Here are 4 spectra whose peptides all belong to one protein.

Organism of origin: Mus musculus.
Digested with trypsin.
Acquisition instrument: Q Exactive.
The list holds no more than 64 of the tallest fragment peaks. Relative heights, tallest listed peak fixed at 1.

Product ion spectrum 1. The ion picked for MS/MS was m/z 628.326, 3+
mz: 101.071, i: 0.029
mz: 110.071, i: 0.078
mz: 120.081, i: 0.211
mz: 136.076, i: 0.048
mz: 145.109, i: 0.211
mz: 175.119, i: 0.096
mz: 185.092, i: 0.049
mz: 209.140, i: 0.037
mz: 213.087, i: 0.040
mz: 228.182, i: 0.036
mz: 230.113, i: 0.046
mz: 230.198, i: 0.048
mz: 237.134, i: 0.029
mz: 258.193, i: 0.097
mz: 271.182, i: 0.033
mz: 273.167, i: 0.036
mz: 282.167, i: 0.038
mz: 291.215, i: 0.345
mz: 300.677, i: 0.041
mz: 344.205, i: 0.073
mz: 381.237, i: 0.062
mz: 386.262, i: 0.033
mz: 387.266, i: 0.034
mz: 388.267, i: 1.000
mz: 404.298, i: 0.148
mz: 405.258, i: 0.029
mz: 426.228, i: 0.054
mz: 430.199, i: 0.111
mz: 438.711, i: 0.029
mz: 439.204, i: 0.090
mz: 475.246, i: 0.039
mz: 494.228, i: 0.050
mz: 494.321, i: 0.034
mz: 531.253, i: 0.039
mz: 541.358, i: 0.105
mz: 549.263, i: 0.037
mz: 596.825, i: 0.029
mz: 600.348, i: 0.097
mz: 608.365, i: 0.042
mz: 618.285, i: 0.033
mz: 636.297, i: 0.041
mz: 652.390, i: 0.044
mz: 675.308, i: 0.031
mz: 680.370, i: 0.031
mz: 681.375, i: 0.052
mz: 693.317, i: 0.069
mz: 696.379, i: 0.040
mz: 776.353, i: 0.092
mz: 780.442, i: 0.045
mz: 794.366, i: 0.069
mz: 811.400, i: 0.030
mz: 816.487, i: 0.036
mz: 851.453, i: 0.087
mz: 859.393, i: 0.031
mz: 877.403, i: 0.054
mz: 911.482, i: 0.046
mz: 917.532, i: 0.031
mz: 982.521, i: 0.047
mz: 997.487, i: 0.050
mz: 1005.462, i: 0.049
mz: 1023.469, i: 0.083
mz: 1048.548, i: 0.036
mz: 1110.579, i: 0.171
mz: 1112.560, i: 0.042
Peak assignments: 291.215 = y(1) +K[iTRAQ4plex] | 388.267 = y(2) +P | 600.348 = y(4) +PD | 300.677 = y(4)++ | 549.263 = b(4) | 636.297 = b(5) +S | 693.317 = b(6) +G | 794.366 = b(7) +T | 1023.469 = b(9) +TQ | 531.253 = b(4)-H2O | 618.285 = b(5)-H2O | 675.308 = b(6)-H2O | 776.353 = b(7)-H2O | 877.403 = b(8)-H2O | 1005.462 = b(9)-H2O | 185.092 = int(PD-CO) | 213.087 = int(PD) | 230.113 = int(TQ) | 101.071 = imm(Q) | 120.081 = imm(F) | 145.109 = tag ion
Peptide matches:
#1 [iTRAQ4plex]-SESTSGTTQFIPDPK[iTRAQ4plex]: 99%

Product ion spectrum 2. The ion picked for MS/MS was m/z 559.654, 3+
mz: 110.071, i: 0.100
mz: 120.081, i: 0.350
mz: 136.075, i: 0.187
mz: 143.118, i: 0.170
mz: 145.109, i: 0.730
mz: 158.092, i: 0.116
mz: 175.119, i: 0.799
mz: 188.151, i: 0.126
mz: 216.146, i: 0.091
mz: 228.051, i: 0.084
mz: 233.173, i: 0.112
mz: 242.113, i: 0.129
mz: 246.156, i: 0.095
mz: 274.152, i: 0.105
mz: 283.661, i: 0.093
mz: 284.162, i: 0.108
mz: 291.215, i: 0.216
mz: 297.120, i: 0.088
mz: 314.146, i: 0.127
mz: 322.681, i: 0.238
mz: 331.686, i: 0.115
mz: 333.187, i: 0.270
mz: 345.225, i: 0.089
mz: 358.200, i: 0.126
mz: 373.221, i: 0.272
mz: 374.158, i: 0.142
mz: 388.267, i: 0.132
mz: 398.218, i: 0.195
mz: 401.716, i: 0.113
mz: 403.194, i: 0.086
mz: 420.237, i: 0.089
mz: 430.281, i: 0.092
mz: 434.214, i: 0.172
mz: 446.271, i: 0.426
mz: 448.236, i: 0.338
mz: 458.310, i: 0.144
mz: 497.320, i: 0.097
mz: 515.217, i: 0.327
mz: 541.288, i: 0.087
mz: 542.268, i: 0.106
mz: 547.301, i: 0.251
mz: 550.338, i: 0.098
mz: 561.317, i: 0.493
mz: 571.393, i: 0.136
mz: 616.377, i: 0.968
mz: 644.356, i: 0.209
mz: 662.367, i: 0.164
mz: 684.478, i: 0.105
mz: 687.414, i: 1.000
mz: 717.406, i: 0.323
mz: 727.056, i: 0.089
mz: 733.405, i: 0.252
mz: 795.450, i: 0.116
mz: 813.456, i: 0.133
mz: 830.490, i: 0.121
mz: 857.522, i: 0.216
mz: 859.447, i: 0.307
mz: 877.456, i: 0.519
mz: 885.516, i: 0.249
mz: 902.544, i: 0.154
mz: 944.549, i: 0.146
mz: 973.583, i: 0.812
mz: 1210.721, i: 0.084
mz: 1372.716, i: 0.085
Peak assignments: 175.119 = y(1) +R | 246.156 = y(2) +A | 333.187 = y(3) +S | 446.271 = y(4) +L | 616.377 = y(6) +GL | 687.414 = y(7) +A | 857.522 = y(9) +GL | 944.549 = y(10) +S | 448.236 = b(3) +[iTRAQ4plex]-M[Oxidation]GV | 561.317 = b(4) +I | 662.367 = b(5) +T | 733.405 = b(6) +A | 877.456 = b(8) +SG | 158.092 = y(1)-NH3 | 497.320 = b(4)-CH4SO | 644.356 = b(5)-H2O | 813.456 = b(8)-CH4SO | 859.447 = b(8)-H2O | 420.237 = a(3) | 145.109 = tag ion
Peptide matches:
#1 [iTRAQ4plex]-M[Oxidation]GVITASGLAGLLSAR: 99%

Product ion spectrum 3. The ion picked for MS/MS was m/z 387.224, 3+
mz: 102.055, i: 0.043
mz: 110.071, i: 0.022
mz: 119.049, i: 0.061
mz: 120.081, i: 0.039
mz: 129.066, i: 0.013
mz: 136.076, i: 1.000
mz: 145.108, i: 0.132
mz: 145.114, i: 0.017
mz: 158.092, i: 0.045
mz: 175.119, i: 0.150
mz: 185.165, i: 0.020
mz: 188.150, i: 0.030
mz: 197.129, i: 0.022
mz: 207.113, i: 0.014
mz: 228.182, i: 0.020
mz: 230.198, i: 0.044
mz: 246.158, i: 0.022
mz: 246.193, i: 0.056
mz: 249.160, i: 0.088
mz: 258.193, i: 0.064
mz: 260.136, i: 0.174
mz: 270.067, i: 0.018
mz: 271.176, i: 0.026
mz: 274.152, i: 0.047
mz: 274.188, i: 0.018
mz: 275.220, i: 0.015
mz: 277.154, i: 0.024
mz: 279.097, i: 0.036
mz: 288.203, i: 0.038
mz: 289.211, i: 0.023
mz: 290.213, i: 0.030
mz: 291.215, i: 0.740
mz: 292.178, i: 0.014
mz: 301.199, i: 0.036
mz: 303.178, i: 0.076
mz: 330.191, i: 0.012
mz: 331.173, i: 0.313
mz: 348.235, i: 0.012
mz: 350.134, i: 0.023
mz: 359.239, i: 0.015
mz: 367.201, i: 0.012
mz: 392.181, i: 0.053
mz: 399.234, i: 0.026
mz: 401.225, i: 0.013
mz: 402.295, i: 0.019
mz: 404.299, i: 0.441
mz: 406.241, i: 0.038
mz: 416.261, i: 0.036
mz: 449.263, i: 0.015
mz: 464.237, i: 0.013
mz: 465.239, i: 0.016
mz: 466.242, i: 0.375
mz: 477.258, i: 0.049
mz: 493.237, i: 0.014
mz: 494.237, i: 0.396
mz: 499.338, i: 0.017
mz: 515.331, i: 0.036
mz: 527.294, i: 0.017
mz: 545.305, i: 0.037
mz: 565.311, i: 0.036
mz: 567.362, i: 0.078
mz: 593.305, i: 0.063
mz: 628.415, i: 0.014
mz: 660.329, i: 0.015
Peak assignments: 291.215 = y(1) +K[iTRAQ4plex] | 404.299 = y(2) +L | 567.362 = y(3) +Y | 260.136 = b(1) +[iTRAQ4plex]-D | 331.173 = b(2) +A | 494.237 = b(3) +Y | 593.305 = b(4) +V | 274.188 = y(1)-NH3 | 303.178 = a(2) | 466.242 = a(3) | 565.311 = a(4) | 249.160 = int(YL-CO) | 277.154 = int(YL) | 136.076 = imm(Y) | 145.108 = tag ion
Peptide matches:
#1 [iTRAQ4plex]-DAYVYLK[iTRAQ4plex]: 98%

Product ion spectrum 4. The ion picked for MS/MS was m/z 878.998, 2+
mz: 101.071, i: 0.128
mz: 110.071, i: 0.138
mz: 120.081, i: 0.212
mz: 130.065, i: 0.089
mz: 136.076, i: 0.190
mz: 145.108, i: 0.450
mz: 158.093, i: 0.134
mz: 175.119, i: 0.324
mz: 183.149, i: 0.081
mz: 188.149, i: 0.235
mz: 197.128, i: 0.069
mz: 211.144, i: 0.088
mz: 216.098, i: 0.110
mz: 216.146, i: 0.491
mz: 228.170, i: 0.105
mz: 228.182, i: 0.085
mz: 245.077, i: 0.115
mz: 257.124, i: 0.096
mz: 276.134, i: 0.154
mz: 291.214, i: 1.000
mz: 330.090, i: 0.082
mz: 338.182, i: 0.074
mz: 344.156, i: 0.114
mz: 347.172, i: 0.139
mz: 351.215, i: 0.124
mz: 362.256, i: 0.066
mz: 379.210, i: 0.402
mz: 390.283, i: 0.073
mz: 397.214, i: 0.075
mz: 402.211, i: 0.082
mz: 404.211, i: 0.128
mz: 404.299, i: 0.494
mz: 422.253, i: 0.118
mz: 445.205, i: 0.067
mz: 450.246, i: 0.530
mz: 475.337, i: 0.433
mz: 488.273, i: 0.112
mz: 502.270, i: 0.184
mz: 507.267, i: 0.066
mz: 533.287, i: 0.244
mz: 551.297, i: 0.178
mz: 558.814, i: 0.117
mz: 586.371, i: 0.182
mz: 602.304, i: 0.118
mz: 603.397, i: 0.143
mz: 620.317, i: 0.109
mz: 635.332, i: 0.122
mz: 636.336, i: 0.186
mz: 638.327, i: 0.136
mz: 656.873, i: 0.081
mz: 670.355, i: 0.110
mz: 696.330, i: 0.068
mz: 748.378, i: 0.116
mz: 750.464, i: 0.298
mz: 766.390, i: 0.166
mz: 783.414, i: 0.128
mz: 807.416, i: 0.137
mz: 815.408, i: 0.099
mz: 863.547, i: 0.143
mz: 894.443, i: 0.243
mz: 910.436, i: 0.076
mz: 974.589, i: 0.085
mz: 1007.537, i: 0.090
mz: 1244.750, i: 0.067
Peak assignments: 291.214 = y(1) +K[iTRAQ4plex] | 404.299 = y(2) +I | 475.337 = y(3) +A | 603.397 = y(4) +Q | 750.464 = y(5) +F | 863.547 = y(6) +I | 216.146 = b(1) +[iTRAQ4plex]-A | 379.210 = b(2) +Y | 450.246 = b(3) +A | 551.297 = b(4) +T | 638.327 = b(5) +S | 766.390 = b(6) +Q | 894.443 = b(7) +Q | 1007.537 = b(8) +I | 586.371 = y(4)-NH3 | 974.589 = y(7)-NH3 | 533.287 = b(4)-H2O | 620.317 = b(5)-H2O | 748.378 = b(6)-H2O | 188.149 = a(1) | 351.215 = a(2) | 422.253 = a(3) | 216.098 = int(SQ) | 257.124 = int(QQ) | 276.134 = int(FQ) | 344.156 = int(SQQ) | 347.172 = int(FQA) | 445.205 = int(TSQQ) | 101.071 = imm(Q) | 120.081 = imm(F) | 136.076 = imm(Y) | 145.108 = tag ion
Peptide matches:
#1 [iTRAQ4plex]-AYATSQQIFQAIK[iTRAQ4plex]: 99%

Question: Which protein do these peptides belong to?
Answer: MICOS complex subunit Mic27 (Apool, Q78IK4).

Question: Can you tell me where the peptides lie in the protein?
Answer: DAYVYLK (99-105), MGVITASGLAGLLSAR (115-130), AYATSQQIFQAIK (168-180), SESTSGTTQFIPDPK (232-246).

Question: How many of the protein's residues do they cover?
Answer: Residue count: 51 covered of 265 total (19%).